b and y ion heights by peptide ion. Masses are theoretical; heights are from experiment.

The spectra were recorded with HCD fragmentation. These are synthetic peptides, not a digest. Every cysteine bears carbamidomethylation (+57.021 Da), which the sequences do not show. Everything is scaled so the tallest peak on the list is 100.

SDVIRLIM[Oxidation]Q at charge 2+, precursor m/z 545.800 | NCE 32
147.076 70.0 "y1"
203.066 42.0 "b2"
294.112 81.0 "y2"
302.135 31.0 "b3"
342.706 2.0 "b6(2+)"
407.196 4.0 "y3"
415.219 2.0 "b4"
472.765 3.0 "b8(2+)"
571.320 39.0 "b5"
676.381 48.0 "y5"
684.404 48.0 "b6"
789.465 66.0 "y6"
797.488 100.0 "b7"
888.534 35.0 "y7"
944.523 47.0 "b8"

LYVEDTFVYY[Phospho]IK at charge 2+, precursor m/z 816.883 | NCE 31
147.113 7.0 "y1"
260.197 8.0 "y2"
277.155 100.0 "b2"
376.223 11.0 "b3"
503.227 36.0 "y3"
505.266 3.0 "b4"
666.290 62.0 "y4"
721.340 1.0 "b6"
760.341 1.0 "y11(2+)"
765.358 36.0 "y5"
912.427 30.0 "y6"
1013.474 30.0 "y7"
1128.501 41.0 "y8"
1257.544 37.0 "y9"
1356.612 49.0 "y10"
1519.676 3.0 "y11"

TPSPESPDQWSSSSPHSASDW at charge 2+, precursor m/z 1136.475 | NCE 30
199.108 89.6 "b2"
286.140 62.8 "b3"
512.235 45.3 "b5"
599.267 43.0 "b6"
702.284 8.1 "y6"
799.337 20.9 "y7"
811.347 38.4 "b8"
837.345 9.3 "y15(2+)"
854.366 25.6 "b16(2+)"
880.861 23.3 "y16(2+)"
886.369 100.0 "y8"
933.400 12.8 "b18(2+)"
939.405 18.6 "b9"
973.401 31.4 "y9"
993.909 64.0 "y18(2+)"
1037.425 25.6 "y19(2+)"
1060.433 23.3 "y10"
1085.951 14.0 "y20(2+)"
1125.485 17.4 "b10"
1147.465 55.8 "y11"
1333.544 31.4 "y12"
1386.581 9.3 "b13"
1673.683 27.9 "y15"
1760.715 17.4 "y16"

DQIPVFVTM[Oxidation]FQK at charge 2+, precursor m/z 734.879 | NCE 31
244.093 100.0 "b2"
357.177 11.0 "b3"
422.240 2.0 "y3"
556.794 20.0 "y9(2+)"
569.275 3.0 "y4"
613.336 3.0 "y10(2+)"
670.323 7.0 "y5"
769.391 7.0 "y6"
916.460 18.0 "y7"
1015.528 4.0 "y8"
1112.581 54.0 "y9"
1225.665 2.0 "y10"

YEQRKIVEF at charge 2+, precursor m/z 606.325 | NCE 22
166.086 3.0 "y1"
293.113 8.0 "b2"
295.129 11.0 "y2"
394.197 7.0 "y3"
409.730 3.0 "b6(2+)"
421.172 1.0 "b3"
459.264 20.0 "b7(2+)"
460.272 33.0 "y7(2+)"
523.785 100.0 "b8(2+)"
524.793 4.0 "y8(2+)"
577.273 2.0 "b4"
635.376 2.0 "y5"
705.368 6.0 "b5"
791.477 2.0 "y6"
818.452 18.0 "b6"
917.520 27.0 "b7"
919.536 5.0 "y7"
1046.563 2.0 "b8"

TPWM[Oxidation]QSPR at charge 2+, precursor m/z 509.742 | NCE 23
199.108 14.7 "b2"
272.172 8.8 "y2"
359.204 8.8 "y3"
385.187 5.9 "b3"
410.692 73.5 "y6(2+)"
459.219 100.0 "y7(2+)"
487.262 17.7 "y4"
532.222 5.9 "b4"
634.298 14.7 "y5"
660.281 2.9 "b5"
747.313 2.9 "b6"
820.377 29.4 "y6"

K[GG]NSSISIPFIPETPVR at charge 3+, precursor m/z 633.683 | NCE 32
175.119 2.0 "y1"
349.695 18.0 "y6(2+)"
357.188 3.0 "b2"
371.240 3.0 "y3"
406.237 2.0 "y7(2+)"
444.220 1.0 "b3"
471.256 3.0 "b8(2+)"
472.288 12.0 "y4"
528.298 3.0 "y9(2+)"
531.252 2.0 "b4"
601.330 7.0 "y5"
644.336 4.0 "b5"
698.383 100.0 "y6"
731.368 9.0 "b6"
811.467 10.0 "y7"
844.452 20.0 "b7"
958.536 7.0 "y8"
1055.588 19.0 "y9"
1088.573 9.0 "b9"
1201.658 2.0 "b10"